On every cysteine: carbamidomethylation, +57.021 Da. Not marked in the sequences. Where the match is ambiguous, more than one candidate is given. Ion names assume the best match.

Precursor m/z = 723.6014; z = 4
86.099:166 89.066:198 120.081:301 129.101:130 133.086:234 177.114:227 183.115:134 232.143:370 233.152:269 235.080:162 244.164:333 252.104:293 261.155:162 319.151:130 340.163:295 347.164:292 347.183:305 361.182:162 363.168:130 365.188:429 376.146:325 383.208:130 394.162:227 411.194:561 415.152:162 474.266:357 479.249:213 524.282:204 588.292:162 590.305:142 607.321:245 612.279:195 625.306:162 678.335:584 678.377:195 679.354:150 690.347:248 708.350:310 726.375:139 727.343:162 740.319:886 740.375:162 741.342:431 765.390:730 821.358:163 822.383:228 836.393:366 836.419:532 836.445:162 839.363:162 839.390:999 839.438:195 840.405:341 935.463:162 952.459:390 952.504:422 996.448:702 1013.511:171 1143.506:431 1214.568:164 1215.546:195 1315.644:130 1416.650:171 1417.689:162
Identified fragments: b7 = 839.390, y7 = 765.390, y9 = 996.448, b7-H2O^2 = 411.194, y8 = 836.419, y10 = 1143.506, b3 = 365.188, b8 = 952.504, y2 = 232.143, y4 = 474.266, internal PYD = 376.146, b3-H2O = 347.183, imm F = 120.081, b7-NH3 = 822.383, internal PGANAL = 524.282, b16^2 = 839.438, y13 = 1416.650, imm L/I = 86.099, y11 = 1214.568, b2-NH3 = 235.080, y3 = 361.182, b5 = 625.306, b8-NH3 = 935.463
Likeliest peptide: HNIPYDVLPGANALTTAFCASGFLEGR, 0.99
Mods: only the fixed ones | Monoisotopic mass: 2890.4072 Da | Error: -10.6 ppm | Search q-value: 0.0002 | Species: Helicobacter pylori | Precursor neutral mass: 2890.376 Da | Order not fixed by the main ion series: H1-I3, P4-Y5, D6-V7, P9-L14, S21-F23, G26-R27

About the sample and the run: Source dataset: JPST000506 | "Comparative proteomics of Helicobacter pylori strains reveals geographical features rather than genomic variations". Conditions of this sample: organism: Helicobacter pylori. The peptides result from digestion with trypsin.